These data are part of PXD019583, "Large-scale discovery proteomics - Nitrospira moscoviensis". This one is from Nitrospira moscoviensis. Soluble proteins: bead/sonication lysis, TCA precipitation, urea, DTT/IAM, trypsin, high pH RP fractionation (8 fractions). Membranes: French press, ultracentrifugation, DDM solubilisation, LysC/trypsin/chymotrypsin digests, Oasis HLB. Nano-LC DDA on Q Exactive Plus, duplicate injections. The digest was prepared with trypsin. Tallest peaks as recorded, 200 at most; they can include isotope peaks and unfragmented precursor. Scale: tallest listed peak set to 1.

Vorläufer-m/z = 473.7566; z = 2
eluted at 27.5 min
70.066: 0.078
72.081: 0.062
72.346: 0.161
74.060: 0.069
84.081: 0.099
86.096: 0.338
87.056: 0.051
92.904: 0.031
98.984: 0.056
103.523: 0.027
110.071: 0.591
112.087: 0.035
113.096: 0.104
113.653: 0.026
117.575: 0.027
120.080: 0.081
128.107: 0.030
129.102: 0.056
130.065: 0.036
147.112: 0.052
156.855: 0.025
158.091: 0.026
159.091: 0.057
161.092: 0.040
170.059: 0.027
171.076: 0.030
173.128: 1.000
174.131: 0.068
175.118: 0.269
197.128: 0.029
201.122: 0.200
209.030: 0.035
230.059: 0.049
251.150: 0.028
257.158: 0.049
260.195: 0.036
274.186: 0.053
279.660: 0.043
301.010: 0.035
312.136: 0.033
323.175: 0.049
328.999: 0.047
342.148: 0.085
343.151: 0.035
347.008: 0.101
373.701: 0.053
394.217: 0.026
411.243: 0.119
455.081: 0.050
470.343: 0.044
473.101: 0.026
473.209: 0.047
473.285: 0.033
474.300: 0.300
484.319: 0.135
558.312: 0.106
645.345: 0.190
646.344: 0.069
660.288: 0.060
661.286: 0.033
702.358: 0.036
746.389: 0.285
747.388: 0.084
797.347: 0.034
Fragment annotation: Imm-V = 72.081, Imm-T = 74.060, Imm-L/I = 86.096, Imm-H = 110.071, Imm-R-NH3 = 112.087, Imm-F = 120.080, y1-NH3 = 158.091, a2 = 173.128, a2 isotope = 174.131, y1 = 175.118, b2 = 201.122, y2-NH3 = 257.158, y2 = 274.186, y4(2+) = 279.660, y5(2+) = 323.175, y6(2+) = 373.701, y3-NH3 = 394.217, y3 = 411.243, internal-TSFH = 473.209, y4 = 558.312, y5 = 645.345, y5 isotope = 646.344, y6 = 746.389, y6 isotope = 747.388
Interpretation: SLTSFHVR (secure)
Modifications: none
Elemental formula: C42H67N13O12
Precursor mass error: -4.8 ppm
Matched intensity: 63%
From protein: Large ribosomal subunit protein uL2 (rplB, A0A0K2GAK5)
Species: Nitrospira moscoviensis
Order not fixed by the main ion series: S1-L2